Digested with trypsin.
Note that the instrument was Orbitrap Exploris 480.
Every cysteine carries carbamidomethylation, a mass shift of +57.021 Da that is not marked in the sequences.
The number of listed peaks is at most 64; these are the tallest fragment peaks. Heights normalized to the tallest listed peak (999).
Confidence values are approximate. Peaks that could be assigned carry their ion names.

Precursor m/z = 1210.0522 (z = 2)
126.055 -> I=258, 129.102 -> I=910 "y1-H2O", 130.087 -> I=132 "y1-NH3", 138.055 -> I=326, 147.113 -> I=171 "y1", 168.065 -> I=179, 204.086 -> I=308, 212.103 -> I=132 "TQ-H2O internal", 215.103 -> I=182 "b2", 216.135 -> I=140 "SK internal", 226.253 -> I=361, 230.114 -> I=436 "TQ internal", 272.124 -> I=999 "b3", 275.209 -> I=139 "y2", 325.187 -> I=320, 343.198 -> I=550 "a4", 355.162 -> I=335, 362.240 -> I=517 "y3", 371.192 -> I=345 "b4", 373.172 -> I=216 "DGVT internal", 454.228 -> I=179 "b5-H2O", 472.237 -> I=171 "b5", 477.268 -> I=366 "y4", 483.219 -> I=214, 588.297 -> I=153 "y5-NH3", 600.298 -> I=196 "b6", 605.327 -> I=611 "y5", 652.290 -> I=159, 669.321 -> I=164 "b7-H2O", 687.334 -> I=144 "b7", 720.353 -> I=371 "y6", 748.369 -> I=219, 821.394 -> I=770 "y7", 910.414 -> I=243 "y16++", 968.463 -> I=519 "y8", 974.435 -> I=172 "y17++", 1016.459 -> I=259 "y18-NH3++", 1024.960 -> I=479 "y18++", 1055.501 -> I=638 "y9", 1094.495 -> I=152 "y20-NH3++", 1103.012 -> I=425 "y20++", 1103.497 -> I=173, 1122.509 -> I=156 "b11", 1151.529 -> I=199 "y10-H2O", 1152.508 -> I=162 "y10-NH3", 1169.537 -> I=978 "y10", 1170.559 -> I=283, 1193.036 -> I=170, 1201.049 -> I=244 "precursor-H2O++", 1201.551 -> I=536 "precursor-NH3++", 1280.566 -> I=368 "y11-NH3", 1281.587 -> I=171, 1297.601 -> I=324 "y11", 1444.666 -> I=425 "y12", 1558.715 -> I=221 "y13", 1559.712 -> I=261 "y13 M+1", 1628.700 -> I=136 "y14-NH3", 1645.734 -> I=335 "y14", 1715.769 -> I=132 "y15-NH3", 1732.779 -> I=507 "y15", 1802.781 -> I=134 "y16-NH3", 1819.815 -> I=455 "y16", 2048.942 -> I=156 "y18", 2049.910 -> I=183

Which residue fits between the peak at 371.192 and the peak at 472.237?
Delta = 101.045; match: threonine (T) (residue mass 101.048).

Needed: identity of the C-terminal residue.
Residue: lysine (K).

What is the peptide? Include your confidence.
VDGVTQSSSNFQNSFTDQDSKK
Estimated confidence: 99%